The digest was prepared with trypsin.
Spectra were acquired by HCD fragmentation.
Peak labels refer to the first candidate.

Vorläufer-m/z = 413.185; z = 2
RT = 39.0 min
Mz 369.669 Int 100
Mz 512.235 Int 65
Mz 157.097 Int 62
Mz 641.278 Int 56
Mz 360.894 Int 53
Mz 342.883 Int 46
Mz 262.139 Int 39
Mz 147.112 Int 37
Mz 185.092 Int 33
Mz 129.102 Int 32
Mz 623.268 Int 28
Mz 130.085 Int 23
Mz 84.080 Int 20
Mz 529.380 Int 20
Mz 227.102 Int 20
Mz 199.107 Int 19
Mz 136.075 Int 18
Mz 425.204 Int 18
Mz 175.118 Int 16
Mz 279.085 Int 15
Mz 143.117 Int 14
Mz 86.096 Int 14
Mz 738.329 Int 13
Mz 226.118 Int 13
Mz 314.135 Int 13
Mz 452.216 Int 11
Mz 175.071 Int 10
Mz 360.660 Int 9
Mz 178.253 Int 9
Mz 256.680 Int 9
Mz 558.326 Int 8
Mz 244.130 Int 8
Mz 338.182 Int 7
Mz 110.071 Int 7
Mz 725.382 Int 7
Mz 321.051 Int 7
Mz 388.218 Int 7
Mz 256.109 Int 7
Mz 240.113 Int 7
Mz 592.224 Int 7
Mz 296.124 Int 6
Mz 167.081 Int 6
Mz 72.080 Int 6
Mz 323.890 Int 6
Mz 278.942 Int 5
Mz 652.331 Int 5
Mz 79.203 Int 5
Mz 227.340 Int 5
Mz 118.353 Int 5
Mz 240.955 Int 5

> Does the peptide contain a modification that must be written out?
Nope.

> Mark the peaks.
147.112: y1 | 262.139: y2 | 425.204: y3 | 512.235: y4 | 641.278: y5 | 738.329: y6 | 369.669: y6++ | 185.092: b2 | 314.135: b3 | 129.102: y1-H2O | 130.085: y1-NH3 | 244.130: y2-H2O | 623.268: y5-H2O | 360.660: y6-H2O++ | 167.081: b2-H2O | 296.124: b3-H2O | 157.097: a2 | 199.107: int(PE-CO) | 227.102: int(PE) | 592.224: int(PESYD) | 84.080: imm(K-NH3) | 136.075: imm(Y)

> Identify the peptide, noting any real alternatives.
SPESYDK
Confidence in the match: 0.99

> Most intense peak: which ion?
Peak m/z 369.669 -> y6++: the last 6 residues (PESYDK), charge 2+.

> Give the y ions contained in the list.
y1, y2, y3, y4, y5 and y6.